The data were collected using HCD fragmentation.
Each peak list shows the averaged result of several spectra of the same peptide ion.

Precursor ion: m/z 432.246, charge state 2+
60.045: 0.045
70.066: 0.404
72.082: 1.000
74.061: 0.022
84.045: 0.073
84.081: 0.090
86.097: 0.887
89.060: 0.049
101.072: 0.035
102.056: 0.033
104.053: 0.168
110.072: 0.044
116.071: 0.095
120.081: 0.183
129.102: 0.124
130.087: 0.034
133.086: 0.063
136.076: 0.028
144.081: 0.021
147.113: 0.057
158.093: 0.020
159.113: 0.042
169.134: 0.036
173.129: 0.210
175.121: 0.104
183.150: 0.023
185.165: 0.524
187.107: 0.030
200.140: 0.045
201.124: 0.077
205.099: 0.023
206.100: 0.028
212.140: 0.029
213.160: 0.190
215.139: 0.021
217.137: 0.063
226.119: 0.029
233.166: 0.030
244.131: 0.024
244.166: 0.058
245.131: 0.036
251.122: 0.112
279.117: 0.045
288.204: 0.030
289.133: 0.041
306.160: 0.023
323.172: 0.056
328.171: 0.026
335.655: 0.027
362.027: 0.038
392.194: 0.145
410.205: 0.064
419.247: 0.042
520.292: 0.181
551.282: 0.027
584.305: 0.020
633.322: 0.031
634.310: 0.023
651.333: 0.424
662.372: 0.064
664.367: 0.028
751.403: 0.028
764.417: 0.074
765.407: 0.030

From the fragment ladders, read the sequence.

The 2+ precursor at m/z 432.246 corresponds to a neutral mass of 862.477 Da.

y ladder as read from the C-terminus, with water plus a proton (19.018) as the base:
y1 175.121: +156.103 = R
y2 306.160: +131.039 = M
y3 419.247: +113.087 = L/I
y4 520.292: +101.045 = T
y5 651.333: +131.041 = M
y6 764.417: +113.084 = L/I
Beyond the last y ion, up to the whole peptide (MH+): 99.07 = V

The matched peptide is VLMTLMR, calculated mass 862.477 Da. Telling L from I takes more than these masses.

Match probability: 0.99
Peak identities: 175.121 -> y1; 306.160 -> y2; 419.247 -> y3; 520.292 -> y4; 651.333 -> y5; 764.417 -> y6; 213.160 -> b2; 158.093 -> y1-NH3; 289.133 -> y2-NH3; 633.322 -> y5-H2O; 634.310 -> y5-NH3; 185.165 -> a2; 215.139 -> TL internal; 217.137 -> LM-CO internal; 245.131 -> LM internal; 72.082 -> immonium V; 74.061 -> immonium T; 86.097 -> immonium L/I; 104.053 -> immonium M